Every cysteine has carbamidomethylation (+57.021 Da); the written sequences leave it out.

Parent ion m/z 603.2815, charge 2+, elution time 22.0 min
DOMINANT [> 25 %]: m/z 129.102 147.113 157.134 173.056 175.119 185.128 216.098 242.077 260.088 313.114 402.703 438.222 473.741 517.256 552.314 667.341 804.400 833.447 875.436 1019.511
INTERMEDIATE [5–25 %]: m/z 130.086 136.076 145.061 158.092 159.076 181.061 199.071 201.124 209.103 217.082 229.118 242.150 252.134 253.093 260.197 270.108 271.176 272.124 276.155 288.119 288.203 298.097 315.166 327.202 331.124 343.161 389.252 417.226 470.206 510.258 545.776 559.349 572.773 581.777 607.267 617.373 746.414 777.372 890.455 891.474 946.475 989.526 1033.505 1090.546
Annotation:
y(1) +R 175.119
y(2) +L 288.203
y(3) +T 389.252
y(4) +Y 552.314
y(5) +D 667.341
y(6) +H 804.400
y(6)^2 402.703
y(7) +A 875.436
y(7)^2 438.222
y(8) +A 946.475
y(8)^2 473.741
y(9) +S 1033.505
y(9)^2 517.256
b(1) +(carb)-E 173.056
b(2) +S 260.088
b(3) +A 331.124
y(1)-NH3 158.092
y(2)-NH3 271.176
b(2)-H2O 242.077
b(3)-H2O 313.114
a(1) 145.061
SA internal 159.076
AH internal 209.103
HD internal 253.093
imm Y 136.076
What it could be:
1. (carb)-ESAAHDYTLR	99%
Theoretical neutral mass: 1204.5473 Da
Bond coverage: 9 of 9
Taxon: Homo sapiens
Precursor neutral mass: 1204.548 Da
Stretches of unproven order: none

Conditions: Organism(s): Homo sapiens. The sample: clinical group: histologically normal; time: adult; material: monocytes; extract: basic reversed-phase peptide fractionation; method: basic reversed-phase fractionation, LTQ Orbitrap Elite; fraction: 12. Digestion of the proteins employed trypsin. The technique used to fragment the peptides was HCD.